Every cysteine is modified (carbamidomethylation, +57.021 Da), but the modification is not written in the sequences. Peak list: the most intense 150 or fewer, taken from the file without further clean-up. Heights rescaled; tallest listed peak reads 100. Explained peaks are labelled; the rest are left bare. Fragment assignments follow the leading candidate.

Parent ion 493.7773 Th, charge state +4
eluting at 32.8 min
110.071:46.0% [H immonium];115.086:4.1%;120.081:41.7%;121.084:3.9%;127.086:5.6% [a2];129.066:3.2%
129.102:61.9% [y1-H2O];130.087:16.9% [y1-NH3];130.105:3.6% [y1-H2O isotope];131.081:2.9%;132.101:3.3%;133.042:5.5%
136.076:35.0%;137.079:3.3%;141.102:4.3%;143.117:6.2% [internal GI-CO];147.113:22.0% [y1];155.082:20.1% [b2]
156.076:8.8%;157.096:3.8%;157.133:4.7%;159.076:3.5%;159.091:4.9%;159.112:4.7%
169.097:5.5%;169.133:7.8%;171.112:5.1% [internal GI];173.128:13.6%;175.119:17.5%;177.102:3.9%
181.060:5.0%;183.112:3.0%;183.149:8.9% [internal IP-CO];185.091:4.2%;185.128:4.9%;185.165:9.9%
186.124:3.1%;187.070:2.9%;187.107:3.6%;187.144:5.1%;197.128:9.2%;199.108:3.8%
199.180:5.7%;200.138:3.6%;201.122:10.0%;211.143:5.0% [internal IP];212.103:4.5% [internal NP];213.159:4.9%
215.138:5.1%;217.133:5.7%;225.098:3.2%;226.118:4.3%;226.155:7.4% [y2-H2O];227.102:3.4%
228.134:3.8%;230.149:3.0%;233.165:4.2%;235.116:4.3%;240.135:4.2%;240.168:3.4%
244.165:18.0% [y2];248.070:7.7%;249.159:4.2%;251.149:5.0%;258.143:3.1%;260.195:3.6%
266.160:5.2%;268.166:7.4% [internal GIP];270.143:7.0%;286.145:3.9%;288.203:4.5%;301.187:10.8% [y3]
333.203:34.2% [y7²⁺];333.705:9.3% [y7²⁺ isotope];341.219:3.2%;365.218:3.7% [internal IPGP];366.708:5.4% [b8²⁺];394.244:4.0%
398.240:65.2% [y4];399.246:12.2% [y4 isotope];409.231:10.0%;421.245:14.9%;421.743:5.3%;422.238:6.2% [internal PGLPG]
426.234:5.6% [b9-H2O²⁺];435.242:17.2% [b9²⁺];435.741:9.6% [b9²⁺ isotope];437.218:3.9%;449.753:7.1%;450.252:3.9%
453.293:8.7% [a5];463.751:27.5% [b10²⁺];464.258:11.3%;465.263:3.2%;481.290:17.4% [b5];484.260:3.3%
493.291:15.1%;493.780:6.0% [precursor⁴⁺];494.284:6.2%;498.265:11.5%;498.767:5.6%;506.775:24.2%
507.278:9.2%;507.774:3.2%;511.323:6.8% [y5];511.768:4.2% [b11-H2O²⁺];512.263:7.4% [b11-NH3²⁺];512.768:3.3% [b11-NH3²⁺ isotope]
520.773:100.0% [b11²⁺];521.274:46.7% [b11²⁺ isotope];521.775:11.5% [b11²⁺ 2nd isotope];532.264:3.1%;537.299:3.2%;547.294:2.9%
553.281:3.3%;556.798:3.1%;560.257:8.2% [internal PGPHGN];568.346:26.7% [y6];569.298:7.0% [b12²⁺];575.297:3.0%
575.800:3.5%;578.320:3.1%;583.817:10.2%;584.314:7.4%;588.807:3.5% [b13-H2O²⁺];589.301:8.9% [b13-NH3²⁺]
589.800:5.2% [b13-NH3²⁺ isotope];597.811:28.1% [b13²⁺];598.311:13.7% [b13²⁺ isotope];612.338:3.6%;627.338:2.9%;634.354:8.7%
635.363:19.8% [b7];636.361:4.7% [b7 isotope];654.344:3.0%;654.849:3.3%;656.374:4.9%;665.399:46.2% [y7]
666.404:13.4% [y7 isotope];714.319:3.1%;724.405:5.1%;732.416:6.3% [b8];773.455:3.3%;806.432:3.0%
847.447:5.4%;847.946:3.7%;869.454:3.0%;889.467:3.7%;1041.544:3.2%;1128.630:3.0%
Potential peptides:
* GPRGIPGPHGNPGLPGLPGPK (confidence 0.99)
Monoisotopic mass: 1971.0803 Da
Intensity explained: 58%
Bonds covered: 16 of 20
Neutral mass: 1971.080 Da
Order taken from the database: G1-P2, R3-I5, P6-G7

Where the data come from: Conditions of this sample: run type: standard. Fragmentation was done with HCD. Material: synthetic peptides.